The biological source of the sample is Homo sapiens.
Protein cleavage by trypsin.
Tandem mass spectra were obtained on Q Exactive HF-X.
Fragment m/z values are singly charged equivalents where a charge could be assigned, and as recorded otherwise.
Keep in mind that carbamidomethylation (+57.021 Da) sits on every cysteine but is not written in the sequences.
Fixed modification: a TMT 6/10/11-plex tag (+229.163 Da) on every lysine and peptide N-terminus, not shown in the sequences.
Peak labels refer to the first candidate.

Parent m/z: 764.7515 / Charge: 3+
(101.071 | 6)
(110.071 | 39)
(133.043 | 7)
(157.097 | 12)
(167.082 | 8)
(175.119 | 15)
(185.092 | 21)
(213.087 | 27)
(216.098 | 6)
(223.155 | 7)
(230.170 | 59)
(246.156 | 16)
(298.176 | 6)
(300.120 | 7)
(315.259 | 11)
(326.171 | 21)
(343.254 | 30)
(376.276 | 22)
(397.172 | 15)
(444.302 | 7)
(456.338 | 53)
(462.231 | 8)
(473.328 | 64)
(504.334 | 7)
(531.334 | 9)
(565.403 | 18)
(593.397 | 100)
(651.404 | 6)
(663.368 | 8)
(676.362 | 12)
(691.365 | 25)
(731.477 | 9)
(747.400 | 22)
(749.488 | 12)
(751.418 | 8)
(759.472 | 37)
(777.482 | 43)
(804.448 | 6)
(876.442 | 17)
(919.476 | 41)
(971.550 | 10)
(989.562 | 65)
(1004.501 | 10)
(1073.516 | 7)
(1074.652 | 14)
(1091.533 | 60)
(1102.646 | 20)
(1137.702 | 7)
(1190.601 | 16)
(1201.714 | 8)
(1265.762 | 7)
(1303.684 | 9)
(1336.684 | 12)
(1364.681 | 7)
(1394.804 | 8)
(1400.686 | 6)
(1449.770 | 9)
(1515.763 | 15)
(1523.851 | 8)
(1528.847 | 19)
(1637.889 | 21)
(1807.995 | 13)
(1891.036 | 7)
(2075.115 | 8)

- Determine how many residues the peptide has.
  Residue count: 19.

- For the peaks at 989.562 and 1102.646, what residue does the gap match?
  The two peaks differ by 113.084; this matches leucine or isoleucine (L/I), residue mass 113.084.

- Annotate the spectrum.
  175.119 y1 +R; 246.156 y2 +A; 462.231 y4 +SE; 676.362 y6 +TL; 747.400 y7 +A; 876.442 y8 +E; 1004.501 y9 +Q; 1091.533 y10 +S; 1190.601 y11 +V; 1303.684 y12 +L; 1515.763 y14 +PD; 343.254 b1 +L; 456.338 b2 +L; 593.397 b3 +H; 777.482 b5 +PS; 989.562 b7 +PD; 1102.646 b8 +L; 1201.714 b9 +V; 1073.516 y10-18; 759.472 b5-18; 971.550 b7-18; 315.259 a1; 565.403 a3; 749.488 a5; 1074.652 a8; 157.097 internal-PS-28; 167.082 internal-PS-18; 185.092 internal-PS; 213.087 internal-PD; 216.098 internal-SQ; 300.120 internal-SPD; 326.171 internal-PDL; 397.172 internal-PSPD; 101.071 imm. Q; 110.071 imm. H; 230.170 cleaved tag

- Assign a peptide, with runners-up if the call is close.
  LLHPSPDLVSQEATLSEAR
Confidence in the match: 99%